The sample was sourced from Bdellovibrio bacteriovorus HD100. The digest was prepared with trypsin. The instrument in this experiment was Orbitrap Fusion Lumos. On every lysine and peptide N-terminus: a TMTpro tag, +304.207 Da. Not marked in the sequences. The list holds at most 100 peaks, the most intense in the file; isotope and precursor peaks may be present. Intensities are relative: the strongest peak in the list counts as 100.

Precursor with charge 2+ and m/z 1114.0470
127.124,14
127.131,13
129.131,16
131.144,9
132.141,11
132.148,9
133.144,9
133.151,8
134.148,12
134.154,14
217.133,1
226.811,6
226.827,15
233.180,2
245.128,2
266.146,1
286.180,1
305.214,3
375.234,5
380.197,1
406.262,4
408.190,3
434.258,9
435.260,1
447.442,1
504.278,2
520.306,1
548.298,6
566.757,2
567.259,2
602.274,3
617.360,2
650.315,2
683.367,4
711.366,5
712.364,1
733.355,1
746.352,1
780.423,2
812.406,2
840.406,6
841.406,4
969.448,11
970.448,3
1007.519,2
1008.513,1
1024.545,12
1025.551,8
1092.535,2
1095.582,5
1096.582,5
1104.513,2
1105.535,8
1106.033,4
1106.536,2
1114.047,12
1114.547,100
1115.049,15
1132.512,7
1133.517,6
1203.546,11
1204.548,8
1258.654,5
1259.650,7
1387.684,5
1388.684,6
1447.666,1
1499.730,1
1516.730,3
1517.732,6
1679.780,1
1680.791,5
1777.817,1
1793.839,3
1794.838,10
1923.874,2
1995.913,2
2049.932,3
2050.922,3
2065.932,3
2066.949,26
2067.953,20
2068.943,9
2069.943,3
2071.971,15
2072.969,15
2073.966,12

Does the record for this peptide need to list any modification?
No, none.

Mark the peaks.
- 375.234: y3
- 504.278: y4
- 617.360: y5
- 780.423: y6
- 1024.545: y8
- 1095.582: y9
- 1258.654: y10
- 1387.684: y11
- 1516.730: y12
- 1679.780: y13
- 1793.839: y14
- 434.258: b1
- 548.298: b2
- 711.366: b3
- 840.406: b4
- 969.448: b5
- 1132.512: b6
- 1203.546: b7
- 1447.666: b9
- 1007.519: y8-NH3
- 406.262: a1
- 520.306: a2
- 683.367: a3
- 812.406: a4
- 1104.513: a6
- 1105.535: prec-NH3++
- 1114.047: prec++
- 217.133: PF-CO internal
- 245.128: PF internal
- 408.190: PFY internal
- 650.315: PFYLE internal
- 305.214: tag ion
- 127.124: tag reporter
- 127.131: tag reporter
- 129.131: tag reporter
- 131.144: tag reporter
- 132.141: tag reporter
- 132.148: tag reporter
- 133.144: tag reporter
- 133.151: tag reporter
- 134.148: tag reporter
- 134.154: tag reporter
- 435.260: b1 iso1
- 712.364: b3 iso1
- 841.406: b4 iso1
- 970.448: b5 iso1
- 1008.513: y8-NH3 iso1
- 1025.551: y8 iso1
- 1096.582: y9 iso1
- 1106.033: prec-NH3++ iso1
- 1106.536: prec-NH3++ iso2
- 1133.517: b6 iso1
- 1204.548: b7 iso1
- 1259.650: y10 iso1
- 1388.684: y11 iso1

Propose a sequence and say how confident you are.
- ENYEEYAPFYLETVR (confident, 99%)

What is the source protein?
Penicillin-binding protein 1A (mrcA, Q6MRC8), residues 259 to 273.

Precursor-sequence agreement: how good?
m/z (calc) = 1114.0476; error = -0.5 ppm.

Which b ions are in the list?
b1, b2, b3, b4, b5, b6, b7 and b9.

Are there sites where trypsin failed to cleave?
Missed cleavages: none.